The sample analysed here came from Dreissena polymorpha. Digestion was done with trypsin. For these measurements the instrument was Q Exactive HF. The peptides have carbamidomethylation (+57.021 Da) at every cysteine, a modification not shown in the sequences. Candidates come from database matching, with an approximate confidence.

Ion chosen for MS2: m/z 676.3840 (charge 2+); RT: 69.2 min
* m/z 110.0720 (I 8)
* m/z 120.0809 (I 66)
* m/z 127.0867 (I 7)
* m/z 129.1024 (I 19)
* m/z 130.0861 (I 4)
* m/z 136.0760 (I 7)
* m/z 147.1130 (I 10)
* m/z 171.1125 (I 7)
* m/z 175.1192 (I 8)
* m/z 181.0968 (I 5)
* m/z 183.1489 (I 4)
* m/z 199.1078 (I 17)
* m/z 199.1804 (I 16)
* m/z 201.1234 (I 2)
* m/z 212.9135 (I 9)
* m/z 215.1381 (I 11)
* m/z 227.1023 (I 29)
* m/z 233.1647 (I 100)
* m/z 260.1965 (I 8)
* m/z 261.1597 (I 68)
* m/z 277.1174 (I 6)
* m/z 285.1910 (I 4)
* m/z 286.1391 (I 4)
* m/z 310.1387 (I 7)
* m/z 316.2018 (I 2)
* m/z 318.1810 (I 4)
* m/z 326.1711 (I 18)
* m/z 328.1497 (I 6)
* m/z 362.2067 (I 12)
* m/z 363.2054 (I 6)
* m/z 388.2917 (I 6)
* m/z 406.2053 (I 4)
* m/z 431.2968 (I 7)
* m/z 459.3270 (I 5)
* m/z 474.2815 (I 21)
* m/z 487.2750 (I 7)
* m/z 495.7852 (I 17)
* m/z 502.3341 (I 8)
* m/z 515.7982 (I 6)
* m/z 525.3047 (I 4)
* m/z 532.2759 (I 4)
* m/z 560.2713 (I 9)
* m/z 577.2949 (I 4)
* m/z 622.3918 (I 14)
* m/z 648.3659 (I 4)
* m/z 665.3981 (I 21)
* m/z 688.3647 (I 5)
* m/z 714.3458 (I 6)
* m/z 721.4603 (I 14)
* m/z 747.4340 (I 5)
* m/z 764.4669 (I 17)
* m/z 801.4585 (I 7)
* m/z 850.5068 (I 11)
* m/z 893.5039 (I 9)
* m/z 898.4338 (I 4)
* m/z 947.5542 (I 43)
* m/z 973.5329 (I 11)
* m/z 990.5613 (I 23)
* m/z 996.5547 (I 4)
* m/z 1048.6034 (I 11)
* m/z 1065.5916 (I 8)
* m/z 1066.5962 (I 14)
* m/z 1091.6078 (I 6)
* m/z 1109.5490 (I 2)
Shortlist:
* FLTPEVYAK[+43.0058]LK (0.85)
Elemental formula: C65H102N14O17; Bonds covered: 9 of 10; Neutral mass: 1350.753 Da
Peak assignments: imm F (120.08); y1-H2O+ (129.10); y1-NH3+ (130.09); imm Y (136.08); y1+ (147.11); internal-TP-CO (171.11); internal-TP-H2O (181.10); internal-TP (199.11); internal-LT (215.14); internal-PE (227.10); a2+ (233.16); y2+ (260.20); b2+ (261.16); internal-K[+43.0058]L (285.19); internal-TPE-H2O (310.14); internal-PEV (326.17); internal-TPE (328.15); b3+ (362.21); internal-YAK[+43.0058] (406.21); y3+ (431.30); y8-NH3++ (487.28); y8++ (495.79); y4+ (502.33); internal-PEVYA (560.27); y5-NH3+ (648.37); y5+ (665.40); y6-NH3+ (747.43); y6+ (764.47); y7+ (893.50); y8-NH3+ (973.53); y8+ (990.56); y9+ (1091.61)